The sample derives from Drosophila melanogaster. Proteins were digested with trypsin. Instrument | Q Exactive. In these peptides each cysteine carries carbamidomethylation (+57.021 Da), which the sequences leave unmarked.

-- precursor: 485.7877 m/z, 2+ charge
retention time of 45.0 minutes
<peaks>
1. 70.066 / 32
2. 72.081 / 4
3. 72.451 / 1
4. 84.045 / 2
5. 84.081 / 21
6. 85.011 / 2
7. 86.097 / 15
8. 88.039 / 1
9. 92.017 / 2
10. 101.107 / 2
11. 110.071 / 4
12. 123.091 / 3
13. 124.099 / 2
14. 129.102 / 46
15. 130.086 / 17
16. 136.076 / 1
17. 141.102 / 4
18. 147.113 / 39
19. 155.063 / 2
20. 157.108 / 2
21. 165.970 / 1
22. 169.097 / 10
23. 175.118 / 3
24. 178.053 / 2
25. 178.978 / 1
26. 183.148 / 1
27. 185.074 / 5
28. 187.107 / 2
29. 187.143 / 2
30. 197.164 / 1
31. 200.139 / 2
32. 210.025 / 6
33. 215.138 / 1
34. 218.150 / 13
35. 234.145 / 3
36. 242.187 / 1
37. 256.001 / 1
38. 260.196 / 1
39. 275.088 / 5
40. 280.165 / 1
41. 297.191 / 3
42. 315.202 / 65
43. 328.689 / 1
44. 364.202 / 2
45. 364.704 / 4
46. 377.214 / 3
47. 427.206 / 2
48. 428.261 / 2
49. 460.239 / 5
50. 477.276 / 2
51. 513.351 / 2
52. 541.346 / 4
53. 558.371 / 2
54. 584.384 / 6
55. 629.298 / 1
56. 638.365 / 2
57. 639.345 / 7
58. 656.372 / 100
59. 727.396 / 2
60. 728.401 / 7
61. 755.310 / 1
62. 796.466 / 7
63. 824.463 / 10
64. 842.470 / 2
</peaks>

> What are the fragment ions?
y1	147.11
y2	218.15
y3	315.20
b4	428.26
b5	541.35
b6	656.37
b6++	328.69
b7++	377.21
b8	824.46
y1-H2O	129.10
y1-NH3	130.09
y2-H2O	200.14
y3-H2O	297.19
b6-H2O	638.37
b6-NH3	639.35
a5	513.35
a8	796.47
parent-NH3++	477.28
int PA-CO	141.10
int PA	169.10
int IT-CO	187.14
int IT	215.14
immonium P	70.07
immonium K-NH3	84.08
immonium L/I	86.10
immonium D	88.04
immonium K	101.11

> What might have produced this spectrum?
RITGLDPAK [99%]

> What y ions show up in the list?
y1, y2 and y3.

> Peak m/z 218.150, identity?
The ion y2 accounts for m/z 218.150: the last 2 residues (AK), charge 1+.

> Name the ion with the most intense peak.
For m/z 656.372, the assignment is b6: the first 6 residues (RITGLD), charge 1+.

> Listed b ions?
b4, b5, b6, b7 and b8.